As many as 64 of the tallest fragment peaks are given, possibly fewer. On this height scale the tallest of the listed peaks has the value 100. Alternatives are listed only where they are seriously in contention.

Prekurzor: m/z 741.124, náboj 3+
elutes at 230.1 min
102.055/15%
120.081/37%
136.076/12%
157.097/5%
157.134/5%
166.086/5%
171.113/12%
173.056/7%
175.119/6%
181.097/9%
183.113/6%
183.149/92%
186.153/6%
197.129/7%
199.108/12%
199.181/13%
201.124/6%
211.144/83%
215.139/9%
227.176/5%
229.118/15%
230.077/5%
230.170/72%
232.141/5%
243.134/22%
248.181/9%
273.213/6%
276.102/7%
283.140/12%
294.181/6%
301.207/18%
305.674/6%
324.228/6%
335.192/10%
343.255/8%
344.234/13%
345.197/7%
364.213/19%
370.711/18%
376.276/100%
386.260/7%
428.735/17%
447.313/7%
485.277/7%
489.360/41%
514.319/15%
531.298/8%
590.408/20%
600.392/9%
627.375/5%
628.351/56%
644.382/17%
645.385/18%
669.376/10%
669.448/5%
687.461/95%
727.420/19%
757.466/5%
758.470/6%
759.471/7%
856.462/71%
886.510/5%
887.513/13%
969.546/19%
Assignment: [TMT6plex]-APTEVEILEPLIPTIK[TMT6plex]
Posterior probability: 99%
Modified residues: a TMT 6/10/11-plex tag on the N-terminus and a TMT 6/10/11-plex tag on K16 | Chemical formula: C98[13C]8H179N19[15N]2O29 | Theoretical neutral mass: 2220.3387 Da | Bond coverage: 9 of 15 | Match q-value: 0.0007 | Source protein: Coatomer subunit beta (COPB1-1b, R1DV67) | Organism: Emiliania huxleyi | Neutral mass: 2220.350 Da | Order not fixed by the main ion series: P2-E4, L8-I12
Peak annotations: 102.055: immonium E; 230.170: intact tag; 273.213: a1; 301.207: b1; 324.228: int PLI; 344.234: y4++; 376.276: y1; 489.360: y2; 590.408: y3; 628.351: b4; 669.448: y4-H2O; 687.461: y4; 727.420: b5; 856.462: b6; 969.546: b7

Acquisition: Sample source (organism): Emiliania huxleyi. Proteolytic enzyme: trypsin. Instrument: Q Exactive HF; fragmentation: HCD.